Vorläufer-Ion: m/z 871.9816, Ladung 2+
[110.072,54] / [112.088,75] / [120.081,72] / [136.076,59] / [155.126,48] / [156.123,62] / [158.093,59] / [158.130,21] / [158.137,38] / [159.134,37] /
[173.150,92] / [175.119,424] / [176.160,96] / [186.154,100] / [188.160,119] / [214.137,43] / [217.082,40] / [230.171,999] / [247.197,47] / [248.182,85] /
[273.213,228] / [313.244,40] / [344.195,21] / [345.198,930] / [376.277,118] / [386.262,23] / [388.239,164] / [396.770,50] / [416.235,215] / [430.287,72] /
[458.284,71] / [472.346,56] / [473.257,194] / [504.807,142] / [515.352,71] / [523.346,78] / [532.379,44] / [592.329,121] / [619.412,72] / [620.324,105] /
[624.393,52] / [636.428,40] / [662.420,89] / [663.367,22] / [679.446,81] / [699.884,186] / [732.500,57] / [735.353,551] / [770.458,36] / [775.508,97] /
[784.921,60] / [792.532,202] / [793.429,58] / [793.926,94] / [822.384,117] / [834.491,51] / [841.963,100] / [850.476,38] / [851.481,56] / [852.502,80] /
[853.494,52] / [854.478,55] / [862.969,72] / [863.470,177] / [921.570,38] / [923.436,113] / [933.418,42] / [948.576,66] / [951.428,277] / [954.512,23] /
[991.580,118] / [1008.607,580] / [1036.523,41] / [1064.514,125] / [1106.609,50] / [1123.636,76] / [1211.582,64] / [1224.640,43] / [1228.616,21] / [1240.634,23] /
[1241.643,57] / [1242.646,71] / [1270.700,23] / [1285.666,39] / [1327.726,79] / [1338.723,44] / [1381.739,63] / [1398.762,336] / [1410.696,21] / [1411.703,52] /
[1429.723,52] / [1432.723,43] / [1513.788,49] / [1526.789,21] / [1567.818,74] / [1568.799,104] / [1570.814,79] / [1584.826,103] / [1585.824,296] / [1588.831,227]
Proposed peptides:
1) [+229.1629]-DAGFDSEIFK[+229.1629]R: 99%
Modifications: a TMT 6/10/11-plex tag on the N-terminus and a TMT 6/10/11-plex tag on K10 | Formula: C73[13C]8H125N17[15N]2O23 | Bonds covered: 10 of 10 | Protein: Myomesin-3 (Myom3, A2ABU4) | Species: Mus musculus | Observed mass: 1741.949 Da | Order not shown by the fragments: none
Fragment assignments:
y1	175.119
y2	532.379
y3	679.446
y4	792.532
y5	921.570
y6	1008.607
y6++	504.807
y7	1123.636
y8	1270.700
y9	1327.726
y10	1398.762
y10++	699.884
b1	345.198
b2	416.235
b3	473.257
b4	620.324
b5	735.353
b6	822.384
b7	951.428
b8	1064.514
b9	1211.582
b10++	784.921
y1-NH3	158.093
y2-NH3	515.352
y3-NH3	662.420
y4-NH3	775.508
y6-NH3	991.580
y7-NH3	1106.609
y10-NH3	1381.739
b7-H2O	933.418
a2	388.239
a4	592.329
a7	923.436
a8	1036.523
precursor-H2O++	862.969
precursor-NH3++	863.470
internal SE	217.082
imm. R-NH3	112.088
imm. F	120.081
intact tag	230.171

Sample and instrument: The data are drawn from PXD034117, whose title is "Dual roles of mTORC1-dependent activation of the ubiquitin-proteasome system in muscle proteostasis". Material from Mus musculus was analysed. Sample details: material: skeletal muscle. The proteins had been digested by trypsin. The instrument used was Q Exactive HF.